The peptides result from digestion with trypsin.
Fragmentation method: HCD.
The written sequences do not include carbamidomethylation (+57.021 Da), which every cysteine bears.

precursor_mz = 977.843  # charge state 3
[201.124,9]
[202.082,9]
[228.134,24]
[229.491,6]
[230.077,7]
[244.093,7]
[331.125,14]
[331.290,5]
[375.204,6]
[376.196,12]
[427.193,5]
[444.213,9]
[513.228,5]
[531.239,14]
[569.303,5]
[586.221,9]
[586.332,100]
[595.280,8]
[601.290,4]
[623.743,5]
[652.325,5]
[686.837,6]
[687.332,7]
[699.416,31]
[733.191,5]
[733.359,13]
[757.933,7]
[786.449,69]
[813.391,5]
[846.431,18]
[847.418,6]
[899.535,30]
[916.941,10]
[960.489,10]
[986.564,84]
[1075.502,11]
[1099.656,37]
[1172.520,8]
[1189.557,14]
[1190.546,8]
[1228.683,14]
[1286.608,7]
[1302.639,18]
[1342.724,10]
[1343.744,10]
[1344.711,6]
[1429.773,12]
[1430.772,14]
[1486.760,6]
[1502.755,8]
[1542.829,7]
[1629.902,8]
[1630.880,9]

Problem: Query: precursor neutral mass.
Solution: M = (m/z − 1.00728) × 3 = 2930.507 Da.

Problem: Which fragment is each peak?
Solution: int(IS) = 201.124, int(SN) = 202.082, b2 = 228.134, int(ND) = 230.077, int(NE) = 244.093, int(SNE) = 331.125, b3 = 375.204, y3 = 376.196, int(LSNE) = 444.213, y5-NH3 = 569.303, y5 = 586.332, b10²⁺ = 595.280, b5-NH3 = 601.290, y6 = 699.416, b6 = 733.359, y7 = 786.449, b7 = 846.431, y8 = 899.535, b16²⁺ = 916.941, b8 = 960.489, y9 = 986.564, b9 = 1075.502, y10 = 1099.656, b10-NH3 = 1172.520, b10 = 1189.557, y11 = 1228.683, b11 = 1302.639, y12 = 1342.724, y13 = 1429.773, y13 M+1 = 1430.772, b13 = 1502.755, y15 = 1629.902

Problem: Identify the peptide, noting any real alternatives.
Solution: INFDKDINDNISLSNEISLSLPINSR - 99%

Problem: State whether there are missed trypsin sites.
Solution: Missed sites: 1, after K5.

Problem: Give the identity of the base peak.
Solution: m/z 586.332 corresponds to y5, i.e. the last 5 residues (PINSR), charge 1+.